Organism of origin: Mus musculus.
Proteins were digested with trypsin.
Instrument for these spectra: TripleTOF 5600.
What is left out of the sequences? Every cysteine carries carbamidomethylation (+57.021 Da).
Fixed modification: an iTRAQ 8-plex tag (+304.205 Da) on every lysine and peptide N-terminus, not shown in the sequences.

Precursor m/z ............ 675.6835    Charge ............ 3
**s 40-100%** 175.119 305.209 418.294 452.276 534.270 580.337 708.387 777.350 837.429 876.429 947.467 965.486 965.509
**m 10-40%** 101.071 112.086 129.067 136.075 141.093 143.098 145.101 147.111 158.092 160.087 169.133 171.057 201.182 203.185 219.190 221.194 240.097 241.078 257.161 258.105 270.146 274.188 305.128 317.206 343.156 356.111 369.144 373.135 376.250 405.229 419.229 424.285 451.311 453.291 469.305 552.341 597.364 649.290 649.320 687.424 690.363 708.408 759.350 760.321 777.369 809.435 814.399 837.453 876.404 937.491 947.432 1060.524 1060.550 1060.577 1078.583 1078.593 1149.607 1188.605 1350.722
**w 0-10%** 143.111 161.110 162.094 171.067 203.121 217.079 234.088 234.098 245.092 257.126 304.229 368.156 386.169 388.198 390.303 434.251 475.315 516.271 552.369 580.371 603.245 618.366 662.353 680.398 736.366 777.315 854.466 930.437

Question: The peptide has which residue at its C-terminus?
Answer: R, arginine.

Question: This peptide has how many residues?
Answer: Residues: 14.

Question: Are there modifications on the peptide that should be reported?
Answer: No, nothing to report.

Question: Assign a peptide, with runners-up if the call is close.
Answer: FQQEQLAVQDEMVR
Estimated probability: 99%

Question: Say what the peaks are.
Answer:
Q immonium	101.071
R-NH3 immonium	112.086
y1-NH3	158.092
y1	175.119
y3^2+	203.121
internal QQ	257.126
y2-NH3	257.161
y2	274.188
internal QQE-H2O	368.156
internal QDE	373.135
internal QQE	386.169
y3-NH3	388.198
y3	405.229
a1	424.285
b1	452.276
y4	534.270
a2	552.341
b2	580.337
y5	649.290
a3	680.398
b3	708.408
y6-H2O	759.350
y6-NH3	760.321
y6	777.350
b4	837.429
y7	876.429
y8-NH3	930.437
y8	947.467
b5	965.509
y9	1060.550
b6-H2O	1060.577
b6	1078.583
b7	1149.607
y10	1188.605

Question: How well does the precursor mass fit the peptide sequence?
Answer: By calculation the m/z is 675.6841, which means an error of -0.8 ppm.